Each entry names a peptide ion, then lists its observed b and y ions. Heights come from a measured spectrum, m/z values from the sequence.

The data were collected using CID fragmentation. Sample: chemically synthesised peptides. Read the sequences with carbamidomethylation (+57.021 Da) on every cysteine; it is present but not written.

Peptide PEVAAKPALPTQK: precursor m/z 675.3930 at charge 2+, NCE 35
Mz:227.103 ab:14 assignment:b2
Mz:275.171 ab:2 assignment:y2
Mz:326.171 ab:18 assignment:b3
Mz:329.200 ab:3 assignment:y6++
Mz:347.200 ab:1 assignment:b7++
Mz:376.219 ab:3 assignment:y3
Mz:397.208 ab:10 assignment:b4
Mz:441.774 ab:4 assignment:y8++
Mz:468.245 ab:24 assignment:b5
Mz:473.272 ab:32 assignment:y4
Mz:487.787 ab:1 assignment:b10++
Mz:512.811 ab:3 assignment:y10++
Mz:538.311 ab:1 assignment:b11++
Mz:562.345 ab:52 assignment:y11++
Mz:586.356 ab:6 assignment:y5
Mz:596.340 ab:23 assignment:b6
Mz:602.340 ab:7 assignment:b12++
Mz:626.867 ab:6 assignment:y12++
Mz:657.393 ab:25 assignment:y6
Mz:754.446 ab:100 assignment:y7
Mz:764.430 ab:3 assignment:b8
Mz:877.514 ab:37 assignment:b9
Mz:882.541 ab:22 assignment:y8
Mz:953.578 ab:19 assignment:y9
Mz:974.567 ab:2 assignment:b10
Mz:1024.615 ab:18 assignment:y10
Mz:1075.615 ab:5 assignment:b11
Mz:1123.683 ab:7 assignment:y11
Mz:1203.673 ab:5 assignment:b12

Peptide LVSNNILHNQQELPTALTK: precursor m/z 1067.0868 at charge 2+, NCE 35
Mz:361.245 ab:4 assignment:y3
Mz:432.282 ab:5 assignment:y4
Mz:500.787 ab:1 assignment:y9++
Mz:528.278 ab:3 assignment:b5
Mz:533.329 ab:2 assignment:y5
Mz:621.838 ab:2 assignment:y11++
Mz:630.382 ab:67 assignment:y6
Mz:631.336 ab:18 assignment:b11++
Mz:641.362 ab:5 assignment:b6
Mz:690.367 ab:4 assignment:y12++
Mz:695.857 ab:4 assignment:b12++
Mz:743.466 ab:26 assignment:y7
Mz:746.910 ab:1 assignment:y13++
Mz:752.399 ab:4 assignment:b13++
Mz:754.446 ab:4 assignment:b7
Mz:803.452 ab:3 assignment:y14++
Mz:851.450 ab:3 assignment:b15++
Mz:860.473 ab:7 assignment:y15++
Mz:872.509 ab:10 assignment:y8
Mz:886.968 ab:8 assignment:b16++
Mz:891.505 ab:23 assignment:b8
Mz:917.495 ab:8 assignment:y16++
Mz:943.510 ab:7 assignment:b17++
Mz:961.010 ab:40 assignment:y17++
Mz:994.034 ab:3 assignment:b18++
Mz:1000.567 ab:8 assignment:y9
Mz:1005.548 ab:13 assignment:b9
Mz:1010.545 ab:4 assignment:y18++
Mz:1128.626 ab:8 assignment:y10
Mz:1133.606 ab:13 assignment:b10
Mz:1242.669 ab:42 assignment:y11
Mz:1261.665 ab:10 assignment:b11
Mz:1379.728 ab:57 assignment:y12
Mz:1390.707 ab:32 assignment:b12
Mz:1492.812 ab:38 assignment:y13
Mz:1503.791 ab:100 assignment:b13
Mz:1600.844 ab:1 assignment:b14
Mz:1605.896 ab:4 assignment:y14
Mz:1701.892 ab:4 assignment:b15
Mz:1719.939 ab:2 assignment:y15
Mz:1772.929 ab:7 assignment:b16
Mz:1886.013 ab:7 assignment:b17

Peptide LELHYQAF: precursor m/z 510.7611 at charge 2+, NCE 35
Mz:166.086 ab:33 assignment:y1
Mz:237.123 ab:24 assignment:y2
Mz:243.134 ab:10 assignment:b2
Mz:328.674 ab:2 assignment:b5++
Mz:356.218 ab:2 assignment:b3
Mz:365.182 ab:2 assignment:y3
Mz:389.698 ab:1 assignment:y6++
Mz:392.703 ab:4 assignment:b6++
Mz:428.222 ab:32 assignment:b7++
Mz:454.219 ab:2 assignment:y7++
Mz:493.277 ab:49 assignment:b4
Mz:528.245 ab:5 assignment:y4
Mz:656.340 ab:6 assignment:b5
Mz:665.304 ab:4 assignment:y5
Mz:778.388 ab:23 assignment:y6
Mz:784.399 ab:55 assignment:b6
Mz:855.436 ab:100 assignment:b7
Mz:907.431 ab:3 assignment:y7